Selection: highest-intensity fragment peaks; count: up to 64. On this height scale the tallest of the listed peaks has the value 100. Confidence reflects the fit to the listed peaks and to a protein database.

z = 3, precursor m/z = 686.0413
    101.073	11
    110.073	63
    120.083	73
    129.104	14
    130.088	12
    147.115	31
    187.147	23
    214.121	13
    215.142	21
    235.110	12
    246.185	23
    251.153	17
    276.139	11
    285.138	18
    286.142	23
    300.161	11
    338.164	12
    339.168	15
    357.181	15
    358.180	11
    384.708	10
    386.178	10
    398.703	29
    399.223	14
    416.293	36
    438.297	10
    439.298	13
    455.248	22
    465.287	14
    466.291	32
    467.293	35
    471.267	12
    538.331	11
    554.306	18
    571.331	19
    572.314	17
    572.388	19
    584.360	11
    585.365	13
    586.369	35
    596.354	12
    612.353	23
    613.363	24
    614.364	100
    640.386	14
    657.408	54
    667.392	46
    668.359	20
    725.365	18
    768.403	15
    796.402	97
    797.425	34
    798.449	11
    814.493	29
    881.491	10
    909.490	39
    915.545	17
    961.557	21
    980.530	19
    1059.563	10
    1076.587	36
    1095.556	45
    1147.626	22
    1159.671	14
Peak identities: y(1) (147.115), y(2) (246.185), y(4) (416.293), y(6) (572.388), y(8) (814.493), y(9) (961.557), y(10) (1076.587), y(11) (1147.626), b(7) (725.365), b(8) (796.402), b(8)^2 (398.703), b(9) (909.490), b(9)^2 (455.248), b(10) (980.530), b(11) (1095.556), y(1)-H2O (129.104), y(1)-NH3 (130.088), y(10)-NH3 (1059.563), a(9) (881.491), int(GVG) (214.121), int(LEG) (300.161), Q immonium (101.073), F immonium (120.083)
Leading candidate: GDRPLEGALADFQNGVGLVK (confidence 99%)
Mods: none
Intensity explained: 42%
Order not shown by the fragments: G1-G7, Q13-N14, G15-V16, G17-L18

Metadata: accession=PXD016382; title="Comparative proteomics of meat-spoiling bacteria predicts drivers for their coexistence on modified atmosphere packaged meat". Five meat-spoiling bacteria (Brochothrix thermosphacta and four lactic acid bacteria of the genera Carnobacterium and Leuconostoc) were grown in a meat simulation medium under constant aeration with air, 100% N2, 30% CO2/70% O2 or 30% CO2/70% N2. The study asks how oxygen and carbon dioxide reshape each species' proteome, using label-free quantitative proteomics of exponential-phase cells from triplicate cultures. The sample: material: bacterial cells; medium: meat simulation medium; time: exponential growth phase. Protein digestion was performed with trypsin. Note that the data were acquired on Q Exactive HF-X with HCD fragmentation.